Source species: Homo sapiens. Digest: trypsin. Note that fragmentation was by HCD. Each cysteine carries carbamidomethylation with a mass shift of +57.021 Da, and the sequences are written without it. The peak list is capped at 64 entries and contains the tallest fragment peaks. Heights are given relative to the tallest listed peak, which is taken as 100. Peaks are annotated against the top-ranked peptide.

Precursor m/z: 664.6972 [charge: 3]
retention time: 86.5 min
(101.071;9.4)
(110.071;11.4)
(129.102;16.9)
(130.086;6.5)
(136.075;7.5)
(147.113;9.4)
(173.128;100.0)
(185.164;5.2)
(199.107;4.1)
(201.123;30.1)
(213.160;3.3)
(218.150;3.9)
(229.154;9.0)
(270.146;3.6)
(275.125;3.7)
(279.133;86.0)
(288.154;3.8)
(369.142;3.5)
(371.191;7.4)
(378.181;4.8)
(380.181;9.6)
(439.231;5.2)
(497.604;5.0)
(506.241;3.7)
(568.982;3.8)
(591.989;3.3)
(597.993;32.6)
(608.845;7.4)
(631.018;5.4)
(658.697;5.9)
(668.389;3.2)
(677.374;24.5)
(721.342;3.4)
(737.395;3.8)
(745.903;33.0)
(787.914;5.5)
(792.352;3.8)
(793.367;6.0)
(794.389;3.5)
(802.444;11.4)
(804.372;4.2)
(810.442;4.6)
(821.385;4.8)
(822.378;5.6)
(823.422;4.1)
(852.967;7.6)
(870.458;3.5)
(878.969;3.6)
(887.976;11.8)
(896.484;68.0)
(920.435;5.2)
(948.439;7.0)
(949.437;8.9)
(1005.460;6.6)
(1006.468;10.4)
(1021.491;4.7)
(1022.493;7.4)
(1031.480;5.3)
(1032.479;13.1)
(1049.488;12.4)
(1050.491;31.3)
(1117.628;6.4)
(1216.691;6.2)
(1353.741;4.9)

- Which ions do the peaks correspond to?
  147.113 = y1 +K | 218.150 = y2 +A | 378.181 = y3 +C | 506.241 = y4 +Q | 1216.691 = y10 | 608.845 = y10(2+) | 1353.741 = y11 +H | 677.374 = y11(2+) | 745.903 = y12(2+) +H | 802.444 = y13(2+) +L | 852.967 = y14(2+) +T | 568.982 = y14(3+) | 896.484 = y15(2+) +S | 597.993 = y15(3+) | 631.018 = y16(3+) +V | 201.123 = b2 +TV | 288.154 = b3 +S | 887.976 = b15(2+) | 129.102 = y1-H2O | 130.086 = y1-NH3 | 737.395 = y12-NH3(2+) | 270.146 = b3-H2O | 371.191 = b4-H2O | 878.969 = b15-H2O(2+) | 173.128 = a2 | 658.697 = p-H2O(3+) | 185.164 = int(VL-CO) | 213.160 = int(VL) | 275.125 = int(HH) | 439.231 = int(STLH) | 101.071 = imm. Q | 110.071 = imm. H

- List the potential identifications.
  TVSTLHHVLQRTIQCAK, almost certain, 99%